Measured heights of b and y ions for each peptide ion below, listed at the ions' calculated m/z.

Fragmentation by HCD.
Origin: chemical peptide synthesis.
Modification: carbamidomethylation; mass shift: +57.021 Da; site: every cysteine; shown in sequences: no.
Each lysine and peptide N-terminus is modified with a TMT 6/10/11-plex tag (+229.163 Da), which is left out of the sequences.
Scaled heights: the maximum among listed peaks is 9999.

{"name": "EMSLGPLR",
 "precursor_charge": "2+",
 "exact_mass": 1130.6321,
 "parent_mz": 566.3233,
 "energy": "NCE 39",
 "MZ": [175.1190, 288.2030, 359.2128, 385.2558, 442.2773, 490.2533, 555.3613, 577.2853, 642.3933, 690.3694, 747.3909, 773.4338, 844.4436, 957.5276],
 "i": [9999, 200, 3501, 600, 1000, 1300, 500, 3401, 700, 1400, 5297, 1700, 300, 700],
 "label": ["y_1", "y_2", "b_1", "y_3", "y_4", "b_2", "y_5", "b_3", "y_6", "b_4", "b_5", "y_7", "b_6", "b_7"]}

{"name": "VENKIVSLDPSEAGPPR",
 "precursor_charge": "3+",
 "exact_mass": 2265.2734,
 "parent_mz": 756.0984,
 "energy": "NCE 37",
 "MZ": [175.1190, 272.1717, 329.2386, 369.2245, 405.7089, 426.2459, 458.2812, 465.2946, 497.2831, 521.8367, 571.3709, 572.3242, 614.8869, 626.3256, 671.4290, 713.3577, 728.9424, 810.4105, 820.9848, 905.0070, 921.0247, 925.4374, 929.5820, 949.5354, 969.5283, 1038.5215, 1042.6661, 1125.5535, 1224.6219],
 "i": [700, 300, 1700, 1000, 100, 800, 1200, 3100, 3100, 2900, 2400, 400, 1500, 200, 500, 300, 6601, 9999, 200, 200, 200, 300, 100, 300, 300, 200, 100, 500, 300],
 "label": ["y_1", "y_2", "b_1", "y_3", "y_8^2+", "y_4", "b_2", "b_4^2+", "y_5", "b_5^2+", "b_6^2+", "b_3", "b_7^2+", "y_6", "b_8^2+", "y_7", "b_9^2+", "y_8", "b_11^2+", "y_15^2+", "b_13^2+", "y_9", "b_4", "b_14^2+", "y_16^2+", "y_10", "b_5", "y_11", "y_12"]}

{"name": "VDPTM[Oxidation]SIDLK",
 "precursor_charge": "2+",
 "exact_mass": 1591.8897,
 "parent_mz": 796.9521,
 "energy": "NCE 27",
 "MZ": [329.2386, 376.2757, 444.2656, 489.3598, 575.3230, 604.3867, 632.8364, 642.3660, 717.4708, 804.5028, 989.5175, 1104.5444, 1149.6387, 1217.6285, 1264.6656],
 "i": [1999, 1400, 9999, 5000, 200, 800, 300, 200, 400, 500, 300, 1899, 3899, 400, 800],
 "label": ["b_1", "y_1", "b_2", "y_2", "y_8^2+", "y_3", "y_9^2+", "b_4", "y_4", "y_5", "b_7", "b_8", "y_8", "b_9", "y_9"]}

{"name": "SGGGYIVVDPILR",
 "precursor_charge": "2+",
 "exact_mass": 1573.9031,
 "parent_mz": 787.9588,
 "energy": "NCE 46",
 "MZ": [175.1190, 288.2030, 317.2022, 374.2237, 401.2871, 431.2452, 488.2666, 498.3398, 651.3300, 764.4140, 863.4824, 962.5508, 1077.5778],
 "i": [5297, 1000, 900, 500, 200, 700, 2700, 9999, 5497, 2900, 1000, 200, 600],
 "label": ["y_1", "y_2", "b_1", "b_2", "y_3", "b_3", "b_4", "y_4", "b_5", "b_6", "b_7", "b_8", "b_9"]}

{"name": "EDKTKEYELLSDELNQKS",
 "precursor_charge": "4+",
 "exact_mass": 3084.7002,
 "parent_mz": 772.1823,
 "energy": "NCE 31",
 "MZ": [296.1868, 353.2083, 409.7503, 463.3078, 473.6201, 474.2397, 527.9745, 570.9888, 591.3663, 608.6835, 645.4053, 646.3781, 675.3888, 688.3851, 705.4092, 709.9265, 713.7311, 756.7453, 791.4582, 794.4400, 818.4933, 832.4543, 855.9795, 871.4965, 875.1405, 912.5215, 947.5359, 969.0635, 1012.5796, 1062.5629, 1070.0930, 1134.6144, 1149.5948, 1191.1564, 1248.1779],
 "i": [200, 400, 300, 3100, 400, 400, 200, 1500, 2300, 2199, 100, 3100, 1200, 800, 4499, 200, 5600, 9999, 200, 3601, 1000, 1700, 700, 200, 700, 800, 400, 800, 200, 300, 900, 1400, 400, 400, 200],
 "label": ["y_3^2+", "y_4^2+", "y_5^2+", "y_2", "b_6^3+", "b_2", "b_7^3+", "b_8^3+", "y_3", "b_9^3+", "b_5^2+", "b_10^3+", "b_11^3+", "y_10^2+", "y_4", "b_6^2+", "b_12^3+", "b_13^3+", "b_7^2+", "b_14^3+", "y_5", "b_15^3+", "b_8^2+", "y_16^3+", "b_16^3+", "b_9^2+", "y_6", "b_10^2+", "b_11^2+", "y_7", "b_12^2+", "b_13^2+", "y_8", "b_14^2+", "b_15^2+"]}